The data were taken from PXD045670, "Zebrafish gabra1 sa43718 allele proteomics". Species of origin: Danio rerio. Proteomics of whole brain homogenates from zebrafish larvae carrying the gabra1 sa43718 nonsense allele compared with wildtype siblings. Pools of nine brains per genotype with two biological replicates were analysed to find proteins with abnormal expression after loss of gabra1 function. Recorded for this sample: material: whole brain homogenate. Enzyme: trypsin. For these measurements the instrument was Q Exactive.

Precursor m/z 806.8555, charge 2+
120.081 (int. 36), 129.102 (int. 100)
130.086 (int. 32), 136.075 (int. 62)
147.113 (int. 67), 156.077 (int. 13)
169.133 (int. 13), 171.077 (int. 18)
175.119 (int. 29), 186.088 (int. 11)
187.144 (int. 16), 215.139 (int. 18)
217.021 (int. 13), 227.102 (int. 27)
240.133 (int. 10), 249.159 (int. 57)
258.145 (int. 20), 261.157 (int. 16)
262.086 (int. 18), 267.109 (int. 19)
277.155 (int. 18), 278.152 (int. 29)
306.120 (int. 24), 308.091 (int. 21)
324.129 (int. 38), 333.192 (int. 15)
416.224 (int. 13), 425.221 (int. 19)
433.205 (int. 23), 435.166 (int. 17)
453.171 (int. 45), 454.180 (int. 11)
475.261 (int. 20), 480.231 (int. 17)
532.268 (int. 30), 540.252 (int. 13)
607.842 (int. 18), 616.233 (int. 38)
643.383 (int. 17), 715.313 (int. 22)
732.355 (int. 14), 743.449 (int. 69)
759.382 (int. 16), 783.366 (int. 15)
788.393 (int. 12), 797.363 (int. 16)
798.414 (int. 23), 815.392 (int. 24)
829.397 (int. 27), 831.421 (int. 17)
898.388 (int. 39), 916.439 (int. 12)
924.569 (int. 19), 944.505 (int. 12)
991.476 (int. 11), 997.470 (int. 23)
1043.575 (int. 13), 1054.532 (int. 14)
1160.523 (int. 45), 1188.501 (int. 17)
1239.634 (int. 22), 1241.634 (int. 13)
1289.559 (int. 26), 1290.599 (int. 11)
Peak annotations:
y1	147.113
y2	278.152
y3	425.221
y4	540.252
y6	797.363
y7	898.388
y8	997.470
y9	1160.523
y10	1289.559
b3	324.129
b4	453.171
b5	616.233
b6	715.313
b10	1188.501
y1-H2O	129.102
y1-NH3	130.086
b3-H2O	306.120
b4-H2O	435.166
Imm-F	120.081
Imm-Y	136.075
Candidate peptides:
1) ADHEYVTQEDFMK: 0.99
PTMs: none
Molecular formula: C70H101N17O25S
Calculated mass: 1611.6875 Da
Explained intensity: 46%
Backbone bonds with an ion: 9 of 12
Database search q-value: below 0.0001
Source protein: 26S proteasome regulatory subunit 10B (psmc6, Q6DRD2)
Organism: Danio rerio